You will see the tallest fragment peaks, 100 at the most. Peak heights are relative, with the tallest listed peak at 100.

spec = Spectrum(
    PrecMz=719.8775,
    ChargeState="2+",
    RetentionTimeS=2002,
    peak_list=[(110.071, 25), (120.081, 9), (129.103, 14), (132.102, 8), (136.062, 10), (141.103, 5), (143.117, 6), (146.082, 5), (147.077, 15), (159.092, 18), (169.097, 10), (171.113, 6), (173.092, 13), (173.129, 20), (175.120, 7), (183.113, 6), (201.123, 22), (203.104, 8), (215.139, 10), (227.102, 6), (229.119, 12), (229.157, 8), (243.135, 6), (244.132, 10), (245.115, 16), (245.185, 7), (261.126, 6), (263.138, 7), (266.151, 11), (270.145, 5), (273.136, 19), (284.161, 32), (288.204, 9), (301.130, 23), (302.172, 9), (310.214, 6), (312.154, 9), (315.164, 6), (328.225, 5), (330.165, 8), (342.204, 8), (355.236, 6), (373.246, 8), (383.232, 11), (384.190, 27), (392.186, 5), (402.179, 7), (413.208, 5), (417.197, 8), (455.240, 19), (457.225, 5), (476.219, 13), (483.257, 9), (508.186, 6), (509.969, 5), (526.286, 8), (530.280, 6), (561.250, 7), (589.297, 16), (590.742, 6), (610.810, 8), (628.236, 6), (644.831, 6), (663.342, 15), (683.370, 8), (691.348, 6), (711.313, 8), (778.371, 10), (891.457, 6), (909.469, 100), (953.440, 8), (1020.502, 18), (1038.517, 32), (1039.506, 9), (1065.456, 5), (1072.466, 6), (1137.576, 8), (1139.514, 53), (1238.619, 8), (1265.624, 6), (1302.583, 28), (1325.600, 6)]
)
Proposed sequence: LSTVEPESLVHDL
Match confidence: almost certain, 99%
PTMs: none; Elemental formula: C63H103N15O23; Calculated mass: 1437.7351 Da; Precursor error: +3.7 ppm; Observed mass: 1437.740 Da; Residues whose order the peaks leave open: P6-E7, S8-L9, H11-D12
Peaks accounted for:
  110.071 Imm-H
  132.102 y1
  173.129 a2
  183.113 b2-H2O
  201.123 b2
  227.102 int EP
  229.119 y2-H2O
  284.161 b3-H2O
  302.172 b3
  312.154 int TVE-H2O
  330.165 int TVE
  383.232 b4-H2O
  384.190 y3
  417.197 int STVE
  455.240 y8 2+
  483.257 y4
  526.286 int PESLV
  530.280 b5
  610.810 y11-H2O 2+
  663.342 y12 2+
  683.370 y6
  891.457 y8-H2O
  909.469 y8
  1020.502 y9-H2O
  1038.517 y9
  1137.576 y10
  1238.619 y11

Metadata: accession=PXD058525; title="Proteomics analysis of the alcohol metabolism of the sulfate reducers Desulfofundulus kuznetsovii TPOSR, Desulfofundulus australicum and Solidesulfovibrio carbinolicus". Sample conditions: organism: Desulfofundulus kuznetsovii; strain: TPOSR; material: cells; genotype: wild type; treatment: electron donor: lactate (control); dose: 20 mM; time: mid-exponential phase; setting: 55 °C. Digestion was done with trypsin. Fragment spectra were generated by HCD and measured on Orbitrap Exploris 480.